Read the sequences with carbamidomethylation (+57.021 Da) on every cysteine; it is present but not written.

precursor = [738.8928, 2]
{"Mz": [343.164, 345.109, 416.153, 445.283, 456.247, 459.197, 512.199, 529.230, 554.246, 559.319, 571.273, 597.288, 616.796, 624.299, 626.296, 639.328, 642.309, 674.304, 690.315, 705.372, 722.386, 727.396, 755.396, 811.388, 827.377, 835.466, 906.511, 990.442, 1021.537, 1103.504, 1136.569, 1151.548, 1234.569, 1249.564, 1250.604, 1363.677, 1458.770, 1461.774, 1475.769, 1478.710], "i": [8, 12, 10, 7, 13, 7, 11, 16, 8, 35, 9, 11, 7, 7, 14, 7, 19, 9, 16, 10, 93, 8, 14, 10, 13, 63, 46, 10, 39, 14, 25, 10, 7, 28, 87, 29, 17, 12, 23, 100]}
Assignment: LLNDDALYNNLAK
Confidence in the match: 99%
Chemical formula: C65H105N17O22
Bonds covered: 9 of 12
Species: Flavobacterium johnsoniae
Precursor neutral mass: 1475.771 Da
Interpreted peaks:
* 722.386 = y6
* 1250.604 = y11
* 835.466 = y7
* 906.511 = y8
* 1021.537 = y9
* 559.319 = y5
* 1363.677 = y12
* 1136.569 = y10
* 642.309 = b6
* 755.396 = b7
* 456.247 = b4
* 571.273 = b5
* 727.396 = a7
* 554.246 = b5-NH3
* 343.164 = internal-LND
* 624.299 = b6-H2O
* 445.283 = y4
* 616.796 = y11-H2O²⁺

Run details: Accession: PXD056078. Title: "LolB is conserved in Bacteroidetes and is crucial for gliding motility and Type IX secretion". Material from Flavobacterium johnsoniae was analysed. The protein sample was treated with trypsin for digestion. Measured on timsTOF Pro.